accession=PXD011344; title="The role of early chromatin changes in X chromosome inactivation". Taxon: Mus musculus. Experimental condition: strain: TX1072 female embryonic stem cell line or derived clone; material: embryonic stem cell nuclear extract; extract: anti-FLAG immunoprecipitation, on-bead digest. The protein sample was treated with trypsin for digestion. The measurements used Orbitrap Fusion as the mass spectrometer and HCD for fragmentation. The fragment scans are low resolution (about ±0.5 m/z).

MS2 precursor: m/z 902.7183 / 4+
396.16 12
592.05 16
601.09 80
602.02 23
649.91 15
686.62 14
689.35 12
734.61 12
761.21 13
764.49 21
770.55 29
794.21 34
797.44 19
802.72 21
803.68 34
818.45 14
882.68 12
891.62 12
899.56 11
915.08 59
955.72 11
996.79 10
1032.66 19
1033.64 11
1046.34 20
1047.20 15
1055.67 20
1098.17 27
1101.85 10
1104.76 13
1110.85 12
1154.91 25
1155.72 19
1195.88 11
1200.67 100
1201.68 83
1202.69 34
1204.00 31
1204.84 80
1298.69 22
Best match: STQGAEEVLKTHEEQLKEAQAVPATLQELEATK with an M+1 precursor, 50%; else STQGAEEVLKTHEEQ[+0.9840]LKEAQAVPATLQELEATK, 5%; else other, 45%
The extra dalton could be deamidation or an isotope peak.
Interpreted peaks (first sequence): 601.09 [y11^2], 818.45 [y7], 1032.66 [y9], 1033.64 [y9+i], 1046.34 [b19-H2O^2], 1154.91 [b21^2 or y21-H2O^2], 1200.67 [y11], 1201.68 [y11+i], 1204.00 [b22^2]